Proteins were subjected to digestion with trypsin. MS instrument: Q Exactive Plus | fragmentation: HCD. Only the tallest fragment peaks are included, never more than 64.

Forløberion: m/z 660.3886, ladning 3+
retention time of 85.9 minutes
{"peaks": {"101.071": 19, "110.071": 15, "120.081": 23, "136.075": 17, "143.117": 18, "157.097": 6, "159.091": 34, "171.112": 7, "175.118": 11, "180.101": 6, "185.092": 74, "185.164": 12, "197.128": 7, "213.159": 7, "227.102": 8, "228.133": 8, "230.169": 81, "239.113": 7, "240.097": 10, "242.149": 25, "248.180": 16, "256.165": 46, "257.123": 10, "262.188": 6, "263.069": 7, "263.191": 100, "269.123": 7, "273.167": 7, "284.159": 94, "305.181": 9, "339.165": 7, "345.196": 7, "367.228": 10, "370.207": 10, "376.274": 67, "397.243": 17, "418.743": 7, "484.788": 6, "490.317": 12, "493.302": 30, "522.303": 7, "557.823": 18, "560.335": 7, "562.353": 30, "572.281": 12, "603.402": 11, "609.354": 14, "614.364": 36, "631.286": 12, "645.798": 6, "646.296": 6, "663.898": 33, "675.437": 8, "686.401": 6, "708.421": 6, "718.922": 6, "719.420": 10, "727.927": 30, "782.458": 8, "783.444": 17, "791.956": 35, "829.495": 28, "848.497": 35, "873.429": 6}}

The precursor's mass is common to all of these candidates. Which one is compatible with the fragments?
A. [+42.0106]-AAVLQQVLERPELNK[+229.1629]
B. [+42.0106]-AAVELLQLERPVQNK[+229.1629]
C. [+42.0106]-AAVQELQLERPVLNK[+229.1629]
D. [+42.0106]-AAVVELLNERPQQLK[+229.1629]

Candidate A: [+42.0106]-AAVLQQVLERPELNK[+229.1629]. The number of matched b and y ions is 14 for A, 5 for B, 6 for C and 4 for D.

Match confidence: 0.99
Annotated peaks:
y1: 376.27
y2: 490.32
y3: 603.40
y5: 829.50
y6 2+: 493.30
y7 2+: 557.82
y8 2+: 614.36
y9 2+: 663.90
y10 2+: 727.93
y11 2+: 791.96
y12 2+: 848.50
b2: 185.09
b3: 284.16
b4: 397.24
y6-NH3 2+: 484.79
y10-H2O 2+: 718.92
y10-NH3 2+: 719.42
y11-NH3 2+: 783.44
a2: 157.10
a3: 256.17
AV-CO internal: 143.12
AV internal: 171.11
VL-CO internal: 185.16
VL internal: 213.16
PE internal: 227.10
QV internal: 228.13
LQ internal: 242.15
QQ internal: 257.12
LQQ internal: 370.21
imm Q: 101.07
intact tag: 230.17